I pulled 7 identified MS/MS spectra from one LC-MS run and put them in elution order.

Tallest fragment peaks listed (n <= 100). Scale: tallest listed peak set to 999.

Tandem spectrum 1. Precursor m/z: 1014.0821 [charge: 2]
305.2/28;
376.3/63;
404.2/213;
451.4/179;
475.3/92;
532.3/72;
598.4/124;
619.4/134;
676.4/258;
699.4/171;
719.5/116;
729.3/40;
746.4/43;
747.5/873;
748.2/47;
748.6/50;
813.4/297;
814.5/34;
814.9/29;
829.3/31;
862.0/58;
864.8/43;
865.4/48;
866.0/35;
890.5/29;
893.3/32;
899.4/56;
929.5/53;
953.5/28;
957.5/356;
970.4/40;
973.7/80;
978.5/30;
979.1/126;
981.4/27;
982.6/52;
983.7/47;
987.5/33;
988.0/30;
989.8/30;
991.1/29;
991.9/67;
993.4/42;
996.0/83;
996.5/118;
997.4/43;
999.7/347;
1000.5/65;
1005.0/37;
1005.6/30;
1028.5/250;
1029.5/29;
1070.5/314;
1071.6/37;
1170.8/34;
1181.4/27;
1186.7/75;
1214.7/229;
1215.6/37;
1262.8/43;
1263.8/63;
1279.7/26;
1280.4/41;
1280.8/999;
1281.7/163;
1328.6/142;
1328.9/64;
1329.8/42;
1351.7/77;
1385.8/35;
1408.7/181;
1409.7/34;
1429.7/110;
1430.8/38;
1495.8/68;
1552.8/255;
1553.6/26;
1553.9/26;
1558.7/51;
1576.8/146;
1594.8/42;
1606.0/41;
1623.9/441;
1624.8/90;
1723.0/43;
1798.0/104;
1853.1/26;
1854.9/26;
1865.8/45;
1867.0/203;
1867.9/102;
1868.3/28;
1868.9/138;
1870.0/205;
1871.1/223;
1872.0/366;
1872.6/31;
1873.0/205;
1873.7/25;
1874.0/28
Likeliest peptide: (+304.21)-VAGSGAPLAWNTFK(+304.21)
Probability: 99%
Molecular formula: C82[13C]14H149N19[15N]4O24
Backbone bonds with an ion: 12 of 13
Peak identities: 451.4 y1 +K(+304.21), 598.4 y2 +F, 699.4 y3 +T, 813.4 y4 +N, 999.7 y5 +W, 1070.5 y6 +A, 1280.8 y8 +PL, 1351.7 y9 +A, 1408.7 y10 +G, 1495.8 y11 +S, 1552.8 y12 +G, 1623.9 y13 +A, 404.2 b1 +(+304.21)-V, 475.3 b2 +A, 532.3 b3 +G, 619.4 b4 +S, 676.4 b5 +G, 747.5 b6 +A, 957.5 b8 +PL, 1028.5 b9 +A, 1214.7 b10 +W, 1328.6 b11 +N, 1429.7 b12 +T, 1576.8 b13 +F, 982.6 y5-NH3, 1262.8 y8-H2O, 1263.8 y8-NH3, 729.3 b6-H2O, 1558.7 b13-H2O, 376.3 a1, 719.5 a6, 929.5 a8, 1186.7 a10, 1005.0 parent-H2O 2+, 814.5 y4 iso1, 1029.5 b9 iso1, 1071.6 y6 iso1, 1215.6 b10 iso1, 1281.7 y8 iso1, 1409.7 y10 iso1, 1430.8 b12 iso1, 1624.8 y13 iso1

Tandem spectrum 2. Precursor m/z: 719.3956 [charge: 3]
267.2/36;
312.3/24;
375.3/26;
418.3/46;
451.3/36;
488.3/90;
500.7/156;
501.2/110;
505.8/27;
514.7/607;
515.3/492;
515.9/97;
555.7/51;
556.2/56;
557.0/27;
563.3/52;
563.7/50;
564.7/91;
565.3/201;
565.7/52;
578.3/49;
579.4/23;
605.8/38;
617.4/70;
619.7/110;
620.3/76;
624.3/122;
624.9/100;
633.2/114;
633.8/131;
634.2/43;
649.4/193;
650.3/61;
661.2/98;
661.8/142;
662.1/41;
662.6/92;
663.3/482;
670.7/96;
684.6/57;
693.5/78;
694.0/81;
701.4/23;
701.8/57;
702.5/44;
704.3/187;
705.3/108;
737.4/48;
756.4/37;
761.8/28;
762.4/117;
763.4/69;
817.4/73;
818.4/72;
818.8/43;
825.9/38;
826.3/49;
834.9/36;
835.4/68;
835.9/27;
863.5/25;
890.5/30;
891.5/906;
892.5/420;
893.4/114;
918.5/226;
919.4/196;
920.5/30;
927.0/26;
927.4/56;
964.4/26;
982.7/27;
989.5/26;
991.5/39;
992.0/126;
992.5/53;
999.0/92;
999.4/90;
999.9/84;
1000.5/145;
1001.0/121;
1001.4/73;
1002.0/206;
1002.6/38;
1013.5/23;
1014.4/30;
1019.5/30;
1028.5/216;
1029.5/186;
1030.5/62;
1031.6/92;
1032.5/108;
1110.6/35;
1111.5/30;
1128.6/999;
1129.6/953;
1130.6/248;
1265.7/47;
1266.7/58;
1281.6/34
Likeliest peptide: (+304.21)-IC(+57.02)ALEHPLTLSELAER
Probability: 99%
Molecular formula: C88[13C]7H159N23[15N]2O29S
Backbone bonds with an ion: 15 of 15
Peak identities: 375.3 y3 +AER, 488.3 y4 +L, 617.4 y5 +E, 704.3 y6 +S, 817.4 y7 +L, 918.5 y8 +T, 1031.6 y9 +L, 1128.6 y10 +P, 565.3 y10 2+, 1265.7 y11 +H, 633.8 y11 2+, 418.3 b1 +(+304.21)-I, 578.3 b2 +C(+57.02), 649.4 b3 +A, 762.4 b4 +L, 1028.5 b6 +EH, 514.7 b6 2+, 619.7 b8 2+ +PL, 670.7 b9 2+ +T, 834.9 b12 2+ +LSE, 927.0 b14 2+ +LA, 992.0 b15 2+ +E, 1110.6 y10-H2O, 624.3 y11-H2O 2+, 1000.5 a6, 891.5 b13 2+ or b5, 579.4 b2 iso1, 650.3 b3 iso1, 705.3 y6 iso1, 763.4 b4 iso1, 1111.5 y10-H2O iso1

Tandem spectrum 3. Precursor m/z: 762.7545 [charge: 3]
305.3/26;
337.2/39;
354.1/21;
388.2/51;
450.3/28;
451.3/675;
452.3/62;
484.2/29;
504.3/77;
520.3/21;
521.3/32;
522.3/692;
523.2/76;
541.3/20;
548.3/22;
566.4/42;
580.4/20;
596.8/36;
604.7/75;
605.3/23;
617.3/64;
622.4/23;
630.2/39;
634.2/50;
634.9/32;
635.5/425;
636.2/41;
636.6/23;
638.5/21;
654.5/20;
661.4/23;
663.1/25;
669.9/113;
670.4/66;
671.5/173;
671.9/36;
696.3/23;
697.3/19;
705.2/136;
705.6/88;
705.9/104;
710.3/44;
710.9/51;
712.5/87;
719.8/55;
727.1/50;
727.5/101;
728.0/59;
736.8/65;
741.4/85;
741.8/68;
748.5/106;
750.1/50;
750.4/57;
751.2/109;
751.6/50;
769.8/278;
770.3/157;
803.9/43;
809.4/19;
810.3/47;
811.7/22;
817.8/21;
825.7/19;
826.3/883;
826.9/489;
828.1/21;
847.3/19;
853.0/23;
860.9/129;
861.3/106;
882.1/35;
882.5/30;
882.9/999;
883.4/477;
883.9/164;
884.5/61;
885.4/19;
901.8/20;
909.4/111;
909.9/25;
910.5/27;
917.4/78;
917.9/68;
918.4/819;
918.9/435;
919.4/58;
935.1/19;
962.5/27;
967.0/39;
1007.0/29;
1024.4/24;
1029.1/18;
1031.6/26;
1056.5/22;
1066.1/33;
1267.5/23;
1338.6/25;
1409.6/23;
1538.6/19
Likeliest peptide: (+304.21)-GGDYLVDQDAAEILAK(+304.21)
Probability: 99%
Molecular formula: C89[13C]14H166N20[15N]4O33
Backbone bonds with an ion: 9 of 15
Peak identities: 451.3 y1 +K(+304.21), 522.3 y2 +A, 635.5 y3 +L, 748.5 y4 +I, 810.3 b5, 909.4 b6 +V, 1024.4 b7 +D, 1338.6 b10 +QDA, 669.9 b10 2+, 705.2 b11 2+ +A, 769.8 b12 2+ +E, 826.3 b13 2+ +I, 882.9 b14 2+ +L, 918.4 b15 2+ +A, 504.3 y2-H2O, 452.3 y1 iso1, 523.2 y2 iso1

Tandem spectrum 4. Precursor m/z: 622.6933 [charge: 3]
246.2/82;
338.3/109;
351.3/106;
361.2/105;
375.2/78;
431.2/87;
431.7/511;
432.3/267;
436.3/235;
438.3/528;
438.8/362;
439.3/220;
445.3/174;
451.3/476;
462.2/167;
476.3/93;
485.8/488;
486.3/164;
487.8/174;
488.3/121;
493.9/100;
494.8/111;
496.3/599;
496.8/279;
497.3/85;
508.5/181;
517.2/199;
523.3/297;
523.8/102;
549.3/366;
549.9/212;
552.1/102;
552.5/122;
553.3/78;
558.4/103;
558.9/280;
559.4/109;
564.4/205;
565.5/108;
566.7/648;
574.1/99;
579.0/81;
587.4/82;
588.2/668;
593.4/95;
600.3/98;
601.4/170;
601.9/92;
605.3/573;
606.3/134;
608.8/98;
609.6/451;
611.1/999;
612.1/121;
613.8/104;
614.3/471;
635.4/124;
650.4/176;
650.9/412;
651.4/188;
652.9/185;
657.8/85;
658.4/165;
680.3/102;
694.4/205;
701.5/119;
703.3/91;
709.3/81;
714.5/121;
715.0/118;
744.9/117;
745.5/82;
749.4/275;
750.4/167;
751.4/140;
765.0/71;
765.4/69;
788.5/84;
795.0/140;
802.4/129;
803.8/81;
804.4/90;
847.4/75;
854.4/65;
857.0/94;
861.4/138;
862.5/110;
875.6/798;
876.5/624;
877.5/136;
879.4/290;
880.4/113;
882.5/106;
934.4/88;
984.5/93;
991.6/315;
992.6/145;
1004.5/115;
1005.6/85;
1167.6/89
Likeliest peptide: (+304.21)-ATSANLEPLLLTYR
Probability: 90%
Molecular formula: C78[13C]7H141N19[15N]2O25
Backbone bonds with an ion: 9 of 13
Peak identities: 338.3 y2 +YR, 439.3 y3 +T, 875.6 y7, 438.3 y7 2+, 1004.5 y8 +E, 559.4 y9 2+ +L, 564.4 b3 +(+304.21)-ATS, 635.4 b4 +A, 749.4 b5 +N, 375.2 b5 2+, 991.6 b7 +LE, 496.3 b7 2+, 601.4 b9 2+ +PL, 657.8 b10 2+ +L, 714.5 b11 2+ +L, 765.0 b12 2+ +T, 750.4 b5 iso1, 992.6 b7 iso1, 1005.6 y8 iso1

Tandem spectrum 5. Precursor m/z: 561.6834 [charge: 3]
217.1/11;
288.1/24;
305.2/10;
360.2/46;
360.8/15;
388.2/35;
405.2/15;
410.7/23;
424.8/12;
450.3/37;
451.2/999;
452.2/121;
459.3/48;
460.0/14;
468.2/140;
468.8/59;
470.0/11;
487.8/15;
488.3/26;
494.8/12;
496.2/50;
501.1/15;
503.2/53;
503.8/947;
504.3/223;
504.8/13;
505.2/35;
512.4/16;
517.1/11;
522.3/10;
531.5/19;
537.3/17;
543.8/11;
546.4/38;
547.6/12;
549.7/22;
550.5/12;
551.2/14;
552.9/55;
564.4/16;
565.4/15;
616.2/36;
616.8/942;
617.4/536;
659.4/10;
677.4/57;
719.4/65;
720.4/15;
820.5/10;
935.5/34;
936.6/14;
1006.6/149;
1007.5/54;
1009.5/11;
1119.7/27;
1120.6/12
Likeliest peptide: (+304.21)-LMGITDALLK(+304.21)
Probability: 99%
Molecular formula: C64[13C]14H137N13[15N]4O20S
Backbone bonds with an ion: 6 of 9
Peak identities: 451.2 y1 +K(+304.21), 677.4 y3 +LL, 719.4 b4, 360.2 b4 2+, 820.5 b5 +T, 410.7 b5 2+, 935.5 b6 +D, 468.2 b6 2+, 1006.6 b7 +A, 503.8 b7 2+, 1119.7 b8 +L, 616.8 b9 2+ +L, 546.4 y2-H2O, 459.3 b6-H2O 2+, 452.2 y1 iso1, 547.6 y2-H2O iso1, 720.4 b4 iso1, 936.6 b6 iso1, 1007.5 b7 iso1, 1120.6 b8 iso1

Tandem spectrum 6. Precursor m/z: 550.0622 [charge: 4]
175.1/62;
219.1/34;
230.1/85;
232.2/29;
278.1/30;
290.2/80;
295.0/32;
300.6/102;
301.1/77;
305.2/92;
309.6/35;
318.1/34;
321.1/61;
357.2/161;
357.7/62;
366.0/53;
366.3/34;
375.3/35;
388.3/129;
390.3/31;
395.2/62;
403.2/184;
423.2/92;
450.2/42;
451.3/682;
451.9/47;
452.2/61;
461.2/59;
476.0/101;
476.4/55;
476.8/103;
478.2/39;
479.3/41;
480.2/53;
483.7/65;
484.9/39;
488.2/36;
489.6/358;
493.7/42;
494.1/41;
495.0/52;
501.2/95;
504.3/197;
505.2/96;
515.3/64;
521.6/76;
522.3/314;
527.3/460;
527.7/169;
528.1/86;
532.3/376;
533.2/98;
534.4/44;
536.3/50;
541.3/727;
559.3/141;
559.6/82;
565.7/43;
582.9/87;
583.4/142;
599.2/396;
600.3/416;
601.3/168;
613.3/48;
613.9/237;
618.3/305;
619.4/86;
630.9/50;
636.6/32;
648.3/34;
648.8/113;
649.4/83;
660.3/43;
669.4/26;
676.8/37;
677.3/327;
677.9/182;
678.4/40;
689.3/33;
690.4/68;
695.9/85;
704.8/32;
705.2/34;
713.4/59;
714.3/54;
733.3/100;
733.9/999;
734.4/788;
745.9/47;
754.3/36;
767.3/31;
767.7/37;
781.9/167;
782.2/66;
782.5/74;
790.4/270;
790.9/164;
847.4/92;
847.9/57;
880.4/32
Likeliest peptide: (+304.21)-TVGQVADHLAGLLNTLDR
Probability: 99%
Molecular formula: C89[13C]7H162N26[15N]2O30
Backbone bonds with an ion: 9 of 17
Peak identities: 175.1 y1 +R, 290.2 y2 +D, 403.2 y3 +L, 504.3 y4 +T, 618.3 y5 +N, 451.3 y8 2+ +GLL, 690.4 b4, 648.8 b10 2+, 677.3 b11 2+ +G, 733.9 b12 2+ +L, 790.4 b13 2+ +L, 847.4 b14 2+ or y16 2+, 619.4 y5 iso1

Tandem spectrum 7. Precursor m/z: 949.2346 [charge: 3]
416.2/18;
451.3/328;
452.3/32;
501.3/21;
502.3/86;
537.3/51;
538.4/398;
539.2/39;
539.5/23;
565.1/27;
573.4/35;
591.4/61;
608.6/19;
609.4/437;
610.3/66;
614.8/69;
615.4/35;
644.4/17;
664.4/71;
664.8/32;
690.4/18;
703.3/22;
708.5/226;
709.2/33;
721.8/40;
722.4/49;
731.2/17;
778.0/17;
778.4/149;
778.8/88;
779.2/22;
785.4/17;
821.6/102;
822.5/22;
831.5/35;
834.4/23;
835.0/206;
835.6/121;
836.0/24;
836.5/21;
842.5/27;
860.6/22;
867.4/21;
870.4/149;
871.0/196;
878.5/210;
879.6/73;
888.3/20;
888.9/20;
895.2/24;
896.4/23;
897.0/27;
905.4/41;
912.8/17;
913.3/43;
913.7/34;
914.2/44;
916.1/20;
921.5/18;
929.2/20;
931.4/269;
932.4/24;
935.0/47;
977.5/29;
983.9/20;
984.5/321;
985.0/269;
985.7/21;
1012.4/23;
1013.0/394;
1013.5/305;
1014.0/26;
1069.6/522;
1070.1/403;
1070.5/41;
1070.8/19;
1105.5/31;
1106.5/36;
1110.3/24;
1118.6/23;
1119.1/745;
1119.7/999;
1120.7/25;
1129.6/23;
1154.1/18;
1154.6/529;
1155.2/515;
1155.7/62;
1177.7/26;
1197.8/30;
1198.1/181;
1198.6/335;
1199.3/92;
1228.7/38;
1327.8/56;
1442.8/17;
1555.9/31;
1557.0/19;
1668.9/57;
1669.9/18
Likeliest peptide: (+304.21)-VQVAELGQVVDLLAEVGLVASK(+304.21)
Probability: 99%
Molecular formula: C116[13C]14H223N27[15N]4O38
Backbone bonds with an ion: 14 of 21
Peak identities: 451.3 y1 +K(+304.21), 538.4 y2 +S, 609.4 y3 +A, 708.5 y4 +V, 821.6 y5 +L, 878.5 y6 +G, 1177.7 y9 +AEV, 831.5 b5, 1129.6 b8 +LGQ, 1228.7 b9 +V, 1327.8 b10 +V, 1442.8 b11 +D, 1555.9 b12 +L, 778.4 b12 2+, 1668.9 b13 +L, 835.0 b13 2+, 871.0 b14 2+ +A, 984.5 b16 2+ +EV, 1013.0 b17 2+ +G, 1069.6 b18 2+ +L, 1119.1 b19 2+ +V, 1154.6 b20 2+ +A, 1198.6 b21 2+ +S, 591.4 y3-H2O, 860.6 y6-H2O, 452.3 y1 iso1, 539.2 y2 iso1, 610.3 y3 iso1, 822.5 y5 iso1, 879.6 y6 iso1, 1557.0 b12 iso1, 1669.9 b13 iso1

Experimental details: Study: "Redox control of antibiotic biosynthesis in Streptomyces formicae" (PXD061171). This sample is of Streptomyces formicae origin. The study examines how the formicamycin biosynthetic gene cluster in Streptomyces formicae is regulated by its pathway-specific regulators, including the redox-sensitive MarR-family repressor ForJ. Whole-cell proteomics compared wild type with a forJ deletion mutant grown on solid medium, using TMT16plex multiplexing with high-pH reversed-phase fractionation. The digesting enzyme was trypsin. The peptide ions were fragmented by CID; the mass spectrometer was Orbitrap Eclipse. The fragment scans are low resolution (about ±0.5 m/z).